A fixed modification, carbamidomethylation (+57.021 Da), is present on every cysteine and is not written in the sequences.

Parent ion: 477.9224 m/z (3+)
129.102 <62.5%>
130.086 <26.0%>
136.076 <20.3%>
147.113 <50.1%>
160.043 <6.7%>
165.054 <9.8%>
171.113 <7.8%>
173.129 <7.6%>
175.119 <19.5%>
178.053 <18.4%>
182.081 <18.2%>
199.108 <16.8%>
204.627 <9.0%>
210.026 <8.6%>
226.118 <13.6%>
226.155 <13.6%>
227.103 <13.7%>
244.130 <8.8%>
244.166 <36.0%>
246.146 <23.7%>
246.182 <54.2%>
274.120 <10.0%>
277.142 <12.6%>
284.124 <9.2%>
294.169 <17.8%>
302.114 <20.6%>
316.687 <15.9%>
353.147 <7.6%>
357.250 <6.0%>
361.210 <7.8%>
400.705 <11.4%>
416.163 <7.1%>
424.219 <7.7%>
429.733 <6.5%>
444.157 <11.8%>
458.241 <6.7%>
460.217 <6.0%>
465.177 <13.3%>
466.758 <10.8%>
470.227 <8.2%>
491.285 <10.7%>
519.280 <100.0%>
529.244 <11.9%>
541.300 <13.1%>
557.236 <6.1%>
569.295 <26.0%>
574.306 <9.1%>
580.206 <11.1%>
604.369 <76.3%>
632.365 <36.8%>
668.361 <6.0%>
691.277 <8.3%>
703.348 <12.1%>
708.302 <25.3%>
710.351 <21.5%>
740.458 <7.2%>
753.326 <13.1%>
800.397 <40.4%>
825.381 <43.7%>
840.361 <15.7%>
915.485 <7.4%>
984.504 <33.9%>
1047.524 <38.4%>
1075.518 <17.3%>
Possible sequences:
* HRPQLPEGCLPK - near certain
Modified residues: only the fixed ones
Calculated mass: 1430.7453 Da
Precursor error: +0.1 ppm
Intensity explained: 51%
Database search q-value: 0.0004
Residues the ladder does not order: H1-R2, P3-Q4
Fragment matches:
519.280 → b4
604.369 → a5
129.102 → y1-H2O
147.113 → y1
800.397 → y7
1047.524 → a9
632.365 → b5
244.166 → y2
130.086 → y1-NH3
294.169 → b2
1075.518 → b9
316.687 → b5²⁺
226.155 → y2-H2O
277.142 → b2-NH3
703.348 → y6
444.157 → int. PEGC
400.705 → y7²⁺
491.285 → a4
284.124 → int. PEG
574.306 → y5
915.485 → b8
458.241 → b8²⁺
429.733 → b7²⁺
357.250 → y3

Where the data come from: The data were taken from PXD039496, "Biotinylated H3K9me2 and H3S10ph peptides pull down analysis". Material from Mus musculus was analysed. The sample: strain: EGFP-SSC cell line; material: spermatogonial stem cell lysate; time: 48 h differentiation co-culture; extract: biotin-streptavidin peptide pull-down, on-bead digest. The sample was digested using trypsin. Mass spectrometer: Orbitrap Fusion Lumos. Peaks come from MaxQuant's processed lists, in which most multiply charged fragments are given as 1+.